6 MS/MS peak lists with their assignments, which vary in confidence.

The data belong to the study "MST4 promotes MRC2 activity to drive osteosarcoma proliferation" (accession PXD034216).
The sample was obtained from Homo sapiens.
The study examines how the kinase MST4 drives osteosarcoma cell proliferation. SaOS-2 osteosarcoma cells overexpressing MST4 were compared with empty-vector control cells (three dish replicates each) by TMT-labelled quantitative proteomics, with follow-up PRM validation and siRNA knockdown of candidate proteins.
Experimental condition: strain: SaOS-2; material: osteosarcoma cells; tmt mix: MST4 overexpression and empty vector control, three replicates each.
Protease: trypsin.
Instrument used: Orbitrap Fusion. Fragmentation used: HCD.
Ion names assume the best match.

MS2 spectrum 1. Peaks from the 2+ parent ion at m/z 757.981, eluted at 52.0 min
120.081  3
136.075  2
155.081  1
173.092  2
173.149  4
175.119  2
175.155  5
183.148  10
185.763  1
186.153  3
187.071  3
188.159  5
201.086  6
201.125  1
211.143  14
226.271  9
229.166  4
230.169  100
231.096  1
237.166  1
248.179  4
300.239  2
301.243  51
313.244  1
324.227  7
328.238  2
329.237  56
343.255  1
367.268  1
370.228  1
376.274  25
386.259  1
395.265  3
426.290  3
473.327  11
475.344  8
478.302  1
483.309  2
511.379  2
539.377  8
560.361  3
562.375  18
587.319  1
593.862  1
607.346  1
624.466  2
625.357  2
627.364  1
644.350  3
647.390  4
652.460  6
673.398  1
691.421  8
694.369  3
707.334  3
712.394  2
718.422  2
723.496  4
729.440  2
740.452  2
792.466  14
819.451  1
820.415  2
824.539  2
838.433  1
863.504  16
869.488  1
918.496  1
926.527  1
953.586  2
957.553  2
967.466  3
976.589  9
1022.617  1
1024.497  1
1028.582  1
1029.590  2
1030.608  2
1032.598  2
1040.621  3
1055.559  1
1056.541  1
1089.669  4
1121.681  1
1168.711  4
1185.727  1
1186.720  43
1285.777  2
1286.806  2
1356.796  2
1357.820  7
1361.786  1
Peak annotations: 155.081 (internal-AT-18), 173.092 (internal-AT), 183.148 (internal-PL-28), 211.143 (internal-PL), 230.169 (intact tag), 231.096 (internal-TE), 301.243 (a1), 324.227 (internal-PLL), 329.237 (b1), 376.274 (y1), 395.265 (internal-PLLA), 426.290 (b2), 475.344 (y2), 511.379 (a3), 539.377 (b3), 562.375 (y3), 593.862 (y9^2), 624.466 (a4), 625.357 (internal-PLLATE), 652.460 (b4), 691.421 (y4), 723.496 (b5), 792.466 (y5), 824.539 (b6), 863.504 (y6), 953.586 (b7), 976.589 (y7), 1022.617 (b8-18), 1040.621 (b8), 1089.669 (y8), 1121.681 (b9-18), 1168.711 (y9-18), 1186.720 (y9)
Candidates:
1) [+229.1629]-VPLLATESVK[+229.1629]: 99%
Formula: C64[13C]8H125N13[15N]2O19 | Calculated monoisotopic mass: 1513.9485 Da | Explained intensity: 75% | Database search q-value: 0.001 | Protein match: Trans-Golgi network integral membrane protein 2 (TGOLN2, O43493) | Taxon: Homo sapiens | Termini: one end was not made by the enzyme

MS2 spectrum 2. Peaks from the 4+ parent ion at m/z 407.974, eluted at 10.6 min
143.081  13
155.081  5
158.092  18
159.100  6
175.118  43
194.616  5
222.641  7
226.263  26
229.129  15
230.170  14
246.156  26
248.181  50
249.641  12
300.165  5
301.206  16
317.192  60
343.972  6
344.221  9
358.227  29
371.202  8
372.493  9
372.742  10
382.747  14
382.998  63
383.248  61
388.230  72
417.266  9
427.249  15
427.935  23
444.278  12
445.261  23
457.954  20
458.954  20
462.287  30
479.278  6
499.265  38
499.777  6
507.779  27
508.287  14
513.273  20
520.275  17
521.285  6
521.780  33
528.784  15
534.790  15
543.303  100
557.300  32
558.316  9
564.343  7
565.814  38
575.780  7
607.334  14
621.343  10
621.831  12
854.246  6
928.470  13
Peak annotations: 143.081 (internal-AA), 158.092 (y1-17), 159.100 (y3^2), 175.118 (y1), 194.616 (y4^2), 229.129 (y2-17), 230.170 (intact tag), 246.156 (y2), 300.165 (y3-17), 301.206 (b1), 317.192 (y3), 358.227 (b2), 371.202 (y4-17), 388.230 (y4), 417.266 (a3), 427.249 (b3-18), 445.261 (b3), 499.265 (y5-17), 513.273 (b10-17^2), 520.275 (y12-17^2), 521.780 (b10^2), 528.784 (y12^2), 557.300 (b11^2)
Candidates:
1) [+229.1629]-AGSQGGR[+28.0313]GGGAQAAAR: 80%

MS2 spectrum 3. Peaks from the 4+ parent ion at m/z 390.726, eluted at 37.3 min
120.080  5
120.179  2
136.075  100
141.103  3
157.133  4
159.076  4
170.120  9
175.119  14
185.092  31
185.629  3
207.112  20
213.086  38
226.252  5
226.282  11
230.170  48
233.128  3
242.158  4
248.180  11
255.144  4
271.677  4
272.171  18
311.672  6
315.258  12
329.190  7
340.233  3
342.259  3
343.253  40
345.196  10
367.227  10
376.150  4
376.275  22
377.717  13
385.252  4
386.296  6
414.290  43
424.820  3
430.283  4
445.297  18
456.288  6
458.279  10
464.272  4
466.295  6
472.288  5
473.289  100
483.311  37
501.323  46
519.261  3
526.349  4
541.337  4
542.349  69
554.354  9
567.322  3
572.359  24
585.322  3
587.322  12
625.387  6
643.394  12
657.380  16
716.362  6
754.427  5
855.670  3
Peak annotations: 136.075 (imm Y), 159.076 (internal-AS), 185.092 (internal-PD-28), 213.086 (internal-PD), 230.170 (intact tag), 271.677 (y3^2), 315.258 (a1), 329.190 (y4^2), 343.253 (b1), 376.150 (internal-YPD), 376.275 (y1), 377.717 (y5^2), 386.296 (a2), 414.290 (b2), 445.297 (y2), 483.311 (b3-18), 501.323 (b3), 542.349 (y3), 554.354 (b4-18), 572.359 (b4), 625.387 (b5-18), 643.394 (b5), 657.380 (y4), 754.427 (y5)
Candidates:
1) [+229.1629]-LASAAYPDPS[-18.0106]K[+229.1629]: 90%
Formula: C66[13C]8H116N14[15N]2O20 | Calculated monoisotopic mass: 1558.8761 Da | Explained intensity: 65% | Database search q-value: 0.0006 | Protein match: Tyrosine--tRNA ligase, cytoplasmic (YARS1, P54577) | Taxon: Homo sapiens

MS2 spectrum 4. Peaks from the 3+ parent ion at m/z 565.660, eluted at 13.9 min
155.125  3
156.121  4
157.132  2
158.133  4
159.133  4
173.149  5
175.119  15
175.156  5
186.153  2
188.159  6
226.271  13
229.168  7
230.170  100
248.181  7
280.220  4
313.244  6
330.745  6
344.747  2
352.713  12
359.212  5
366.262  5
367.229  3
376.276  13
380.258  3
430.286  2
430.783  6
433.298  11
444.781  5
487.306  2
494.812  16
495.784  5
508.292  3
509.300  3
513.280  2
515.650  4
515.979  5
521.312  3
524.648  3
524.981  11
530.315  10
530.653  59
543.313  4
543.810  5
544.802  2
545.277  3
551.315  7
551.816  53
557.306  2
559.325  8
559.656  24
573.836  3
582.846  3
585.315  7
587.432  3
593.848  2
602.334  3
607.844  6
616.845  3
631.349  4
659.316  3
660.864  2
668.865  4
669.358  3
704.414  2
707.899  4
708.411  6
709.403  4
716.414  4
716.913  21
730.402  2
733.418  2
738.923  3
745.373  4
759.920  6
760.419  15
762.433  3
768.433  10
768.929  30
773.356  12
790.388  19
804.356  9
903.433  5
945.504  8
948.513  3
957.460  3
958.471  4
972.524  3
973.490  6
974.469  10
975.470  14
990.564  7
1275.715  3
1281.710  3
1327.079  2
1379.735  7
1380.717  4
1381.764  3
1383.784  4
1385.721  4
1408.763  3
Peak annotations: 230.170 (intact tag), 352.713 (y4^2), 376.276 (y1), 433.298 (y2), 495.784 (b5^2), 530.315 (y3-18), 545.277 (y8-18^2), 559.325 (prec-18^3), 559.656 (prec-17^3), 573.836 (b6^2), 587.432 (b1), 631.349 (b7^2), 990.564 (b5)
Candidates:
1) [+229.1629]-K[+229.1629]SSNDRDGK[+229.1629] picked at isotope +1: 30%

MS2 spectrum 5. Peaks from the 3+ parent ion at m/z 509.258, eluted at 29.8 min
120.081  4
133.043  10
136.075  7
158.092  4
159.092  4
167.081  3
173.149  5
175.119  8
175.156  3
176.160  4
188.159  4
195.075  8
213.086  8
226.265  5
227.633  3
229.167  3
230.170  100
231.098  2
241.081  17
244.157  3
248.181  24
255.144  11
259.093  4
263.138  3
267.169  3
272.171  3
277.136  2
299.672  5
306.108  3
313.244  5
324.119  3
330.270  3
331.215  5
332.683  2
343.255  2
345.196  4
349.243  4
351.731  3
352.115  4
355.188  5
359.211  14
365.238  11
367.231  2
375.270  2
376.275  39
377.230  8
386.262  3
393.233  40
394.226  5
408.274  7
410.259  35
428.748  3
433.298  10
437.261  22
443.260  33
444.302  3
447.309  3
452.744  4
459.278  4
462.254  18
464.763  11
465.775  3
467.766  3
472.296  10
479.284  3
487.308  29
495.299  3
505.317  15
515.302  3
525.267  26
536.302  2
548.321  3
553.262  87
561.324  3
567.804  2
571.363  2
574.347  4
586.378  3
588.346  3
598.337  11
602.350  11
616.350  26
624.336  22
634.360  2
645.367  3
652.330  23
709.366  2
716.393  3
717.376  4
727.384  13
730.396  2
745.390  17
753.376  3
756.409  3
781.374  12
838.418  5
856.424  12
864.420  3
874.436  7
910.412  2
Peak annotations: 133.043 (imm C(cam)), 136.075 (imm Y), 213.086 (internal-EE[-18.0106]-28), 230.170 (intact tag), 231.098 (internal-EE-28), 241.081 (internal-EE[-18.0106]), 244.157 (y2-18^2), 259.093 (internal-EE), 299.672 (y3-18^2), 365.238 (a1), 376.275 (y1), 393.233 (b1), 487.308 (y2-18), 505.317 (y2), 525.267 (a2), 553.262 (b2), 598.337 (y3-18), 616.350 (y3), 624.336 (a3), 652.330 (b3), 727.384 (y4-18), 745.390 (y4), 753.376 (a4), 781.374 (b4), 856.424 (y5-18), 874.436 (y5), 910.412 (b5)
Candidates:
1) [+229.1629]-YC[+57.0215]VEEE[-18.0106]EK[+229.1629]: 75%
2) [+229.1629]-YC[+57.0215]VEEEE[-18.0106]K[+229.1629]: 10%
Protein match: General transcription factor II-I (GTF2I, P78347) | Taxon: Homo sapiens

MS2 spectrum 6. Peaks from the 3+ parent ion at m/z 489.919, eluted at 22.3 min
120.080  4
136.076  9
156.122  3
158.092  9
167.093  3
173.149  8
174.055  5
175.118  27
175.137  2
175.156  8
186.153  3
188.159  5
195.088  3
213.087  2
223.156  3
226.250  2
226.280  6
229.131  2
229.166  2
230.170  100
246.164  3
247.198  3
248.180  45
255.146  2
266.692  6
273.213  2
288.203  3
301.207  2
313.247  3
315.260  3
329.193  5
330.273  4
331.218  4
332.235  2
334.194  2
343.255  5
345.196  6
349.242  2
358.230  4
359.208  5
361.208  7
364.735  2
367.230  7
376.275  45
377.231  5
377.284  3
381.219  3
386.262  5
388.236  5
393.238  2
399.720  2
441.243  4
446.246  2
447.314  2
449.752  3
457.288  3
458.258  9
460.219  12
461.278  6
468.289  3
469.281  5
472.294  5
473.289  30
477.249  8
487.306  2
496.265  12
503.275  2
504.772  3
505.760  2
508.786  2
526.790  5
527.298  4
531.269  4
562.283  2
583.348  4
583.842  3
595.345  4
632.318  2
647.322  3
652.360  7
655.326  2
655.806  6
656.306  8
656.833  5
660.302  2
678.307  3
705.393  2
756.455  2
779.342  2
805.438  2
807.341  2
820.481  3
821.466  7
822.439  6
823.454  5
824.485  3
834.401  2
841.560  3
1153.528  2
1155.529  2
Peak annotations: none made
Candidates: not identified